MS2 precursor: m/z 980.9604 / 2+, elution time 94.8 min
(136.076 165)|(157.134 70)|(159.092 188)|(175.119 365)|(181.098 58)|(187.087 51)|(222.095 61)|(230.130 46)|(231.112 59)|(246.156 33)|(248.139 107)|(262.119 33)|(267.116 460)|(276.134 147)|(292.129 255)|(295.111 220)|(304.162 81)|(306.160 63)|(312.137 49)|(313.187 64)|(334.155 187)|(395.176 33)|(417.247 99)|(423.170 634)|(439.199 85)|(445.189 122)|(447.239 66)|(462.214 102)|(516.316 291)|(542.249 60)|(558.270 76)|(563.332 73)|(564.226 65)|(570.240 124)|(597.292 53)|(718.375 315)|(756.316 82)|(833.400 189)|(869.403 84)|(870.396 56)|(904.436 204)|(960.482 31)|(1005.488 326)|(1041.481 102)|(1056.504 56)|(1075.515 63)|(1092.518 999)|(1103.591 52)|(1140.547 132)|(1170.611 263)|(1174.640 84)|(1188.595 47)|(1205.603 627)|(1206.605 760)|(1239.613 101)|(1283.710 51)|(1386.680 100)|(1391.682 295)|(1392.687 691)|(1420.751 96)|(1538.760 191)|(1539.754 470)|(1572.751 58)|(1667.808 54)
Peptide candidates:
* MYQFWLSTADSDVIER - 0.99
PTMs: none
Elemental formula: C88H129N21O28S
Mass error: +1.3 ppm
Explained intensity: 69%
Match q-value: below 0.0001
Neutral mass: 1959.906 Da
Annotated peaks: 175.119 y1; 304.162 y2; 417.247 y3; 516.316 y4; 718.375 y6; 833.400 y7; 904.436 y8; 1005.488 y9; 1092.518 y10; 1205.603 y11; 1391.682 y12; 1538.760 y13; 295.111 b2; 423.170 b3; 570.240 b4; 756.316 b5; 869.403 b6; 267.116 a2; 395.176 a3; 248.139 internal QF-CO; 276.134 internal QF; 292.129 internal YQ; 306.160 internal FW-CO; 334.155 internal FW; 439.199 internal YQF; 447.239 internal FWL; 462.214 internal QFW; 136.076 imm Y; 159.092 imm W; 1206.605 y11 M+1

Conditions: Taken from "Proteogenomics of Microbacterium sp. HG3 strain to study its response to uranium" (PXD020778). The sample is from Microbacterium sp. Recorded for this sample: strain: HG3. Digested with trypsin. Note that the instrument was Q Exactive HF.